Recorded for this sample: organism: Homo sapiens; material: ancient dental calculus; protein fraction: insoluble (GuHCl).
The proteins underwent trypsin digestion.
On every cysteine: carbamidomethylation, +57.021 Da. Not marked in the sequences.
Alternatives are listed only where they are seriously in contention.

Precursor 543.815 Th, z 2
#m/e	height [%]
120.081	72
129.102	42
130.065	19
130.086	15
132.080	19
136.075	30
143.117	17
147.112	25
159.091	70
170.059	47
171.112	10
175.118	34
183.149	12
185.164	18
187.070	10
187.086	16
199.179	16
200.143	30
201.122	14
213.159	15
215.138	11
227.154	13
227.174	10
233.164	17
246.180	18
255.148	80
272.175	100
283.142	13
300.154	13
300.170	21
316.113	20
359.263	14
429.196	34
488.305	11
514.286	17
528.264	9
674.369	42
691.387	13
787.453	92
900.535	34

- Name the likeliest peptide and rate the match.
  WLLGEEIVK
Confidence in the match: high

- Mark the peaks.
  * 147.112 = y1 +K
* 246.180 = y2 +V
* 359.263 = y3 +I
* 488.305 = y4 +E
* 674.369 = y6 +GE
* 787.453 = y7 +L
* 900.535 = y8 +L
* 300.170 = b2 +WL
* 129.102 = y1-H2O
* 130.086 = y1-NH3
* 272.175 = a2
* 300.154 = internal-LGE
* 316.113 = internal-GEE
* 429.196 = internal-LGEE
* 159.091 = imm W

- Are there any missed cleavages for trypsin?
  No missed sites.